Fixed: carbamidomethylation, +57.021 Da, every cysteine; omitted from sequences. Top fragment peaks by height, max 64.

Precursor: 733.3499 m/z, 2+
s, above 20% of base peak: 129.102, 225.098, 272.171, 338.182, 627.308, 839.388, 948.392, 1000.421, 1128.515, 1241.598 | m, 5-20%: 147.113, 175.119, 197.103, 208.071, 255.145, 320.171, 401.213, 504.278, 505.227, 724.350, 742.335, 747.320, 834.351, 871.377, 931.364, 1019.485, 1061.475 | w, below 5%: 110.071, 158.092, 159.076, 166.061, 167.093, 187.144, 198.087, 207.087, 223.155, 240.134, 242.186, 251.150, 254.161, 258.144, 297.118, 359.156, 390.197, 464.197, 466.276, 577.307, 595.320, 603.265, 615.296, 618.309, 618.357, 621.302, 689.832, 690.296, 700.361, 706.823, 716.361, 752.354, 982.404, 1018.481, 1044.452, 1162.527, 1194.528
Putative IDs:
  SHLKEEDPEEPR (confidence 99%)
Mods: none | Formula: C61H96N18O24 | Theoretical neutral mass: 1464.6845 Da | Explained intensity: 72% | Cleavages seen: 10 of 11 | Observed mass: 1464.685 Da | Residues the ladder does not order: P8-E9
Explained peaks: 627.308 y5; 225.098 b2; 272.171 y2; 338.182 b3; 1128.515 y9; 1241.598 y10; 1000.421 y8; 839.388 b7; 175.119 y1; 197.103 a2; 871.377 y7; 255.145 y2-NH3; 401.213 y3; 320.171 b3-H2O; 742.335 y6; 242.186 internal-LK; 1194.528 b10; 207.087 b2-H2O; 577.307 b5-H2O; 110.071 imm H; 595.320 b5; 466.276 b4; 251.150 internal-HL; 223.155 internal-HL-CO; 689.832 y11++; 982.404 y8-H2O; 258.144 internal-KE; 240.134 internal-KE-H2O; 158.092 y1-NH3; 254.161 y2-H2O; 621.302 y10++

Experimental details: Species: Homo sapiens. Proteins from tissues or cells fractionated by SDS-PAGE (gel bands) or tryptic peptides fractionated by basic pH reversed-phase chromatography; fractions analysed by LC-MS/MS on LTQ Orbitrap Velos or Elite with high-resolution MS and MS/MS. Experimental condition: clinical group: histologically normal; time: adult; material: CD8+ T cells; extract: SDS-PAGE gel protein fractionation; method: gel fractionation, LTQ Orbitrap Elite; fraction: 07. Enzyme: trypsin. Fragment ions were generated by HCD.